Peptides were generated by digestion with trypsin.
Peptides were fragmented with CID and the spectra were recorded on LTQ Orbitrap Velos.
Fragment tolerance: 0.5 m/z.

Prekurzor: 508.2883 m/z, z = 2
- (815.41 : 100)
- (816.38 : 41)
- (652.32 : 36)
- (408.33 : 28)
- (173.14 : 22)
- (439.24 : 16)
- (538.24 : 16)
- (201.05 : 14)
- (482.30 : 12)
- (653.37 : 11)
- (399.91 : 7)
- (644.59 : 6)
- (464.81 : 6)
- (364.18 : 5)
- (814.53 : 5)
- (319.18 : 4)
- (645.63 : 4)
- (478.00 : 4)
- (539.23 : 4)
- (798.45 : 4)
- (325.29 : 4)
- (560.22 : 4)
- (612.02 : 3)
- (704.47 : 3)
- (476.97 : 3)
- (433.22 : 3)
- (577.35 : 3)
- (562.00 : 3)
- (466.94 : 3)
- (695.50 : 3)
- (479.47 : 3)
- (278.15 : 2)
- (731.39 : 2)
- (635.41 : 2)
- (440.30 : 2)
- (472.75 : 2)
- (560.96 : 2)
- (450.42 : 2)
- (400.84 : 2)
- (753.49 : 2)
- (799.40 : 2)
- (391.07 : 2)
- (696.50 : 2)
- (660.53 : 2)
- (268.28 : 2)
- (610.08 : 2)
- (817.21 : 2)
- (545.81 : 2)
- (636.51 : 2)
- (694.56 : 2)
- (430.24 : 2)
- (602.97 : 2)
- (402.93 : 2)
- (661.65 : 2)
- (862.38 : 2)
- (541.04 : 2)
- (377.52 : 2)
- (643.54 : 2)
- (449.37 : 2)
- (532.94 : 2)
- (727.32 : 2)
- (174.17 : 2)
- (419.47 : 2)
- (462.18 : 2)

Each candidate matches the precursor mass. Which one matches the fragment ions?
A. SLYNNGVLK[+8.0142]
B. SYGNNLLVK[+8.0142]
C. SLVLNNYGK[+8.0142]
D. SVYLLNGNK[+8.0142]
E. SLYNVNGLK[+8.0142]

E, that is, SLYNVNGLK[+8.0142].

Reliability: very high, 99%
Explained peaks: 173.14 a2, 201.05 b2, 268.28 y2, 325.29 y3, 364.18 b3, 408.33 y7 2+, 439.24 y4, 440.30 y4 isotope, 464.81 y8 2+, 538.24 y5, 539.23 y5 isotope, 560.22 b5-NH3, 577.35 b5, 635.41 y6-NH3, 652.32 y6, 653.37 y6 isotope, 731.39 b7-NH3, 798.45 y7-NH3, 799.40 y7-NH3 isotope, 815.41 y7, 816.38 y7 isotope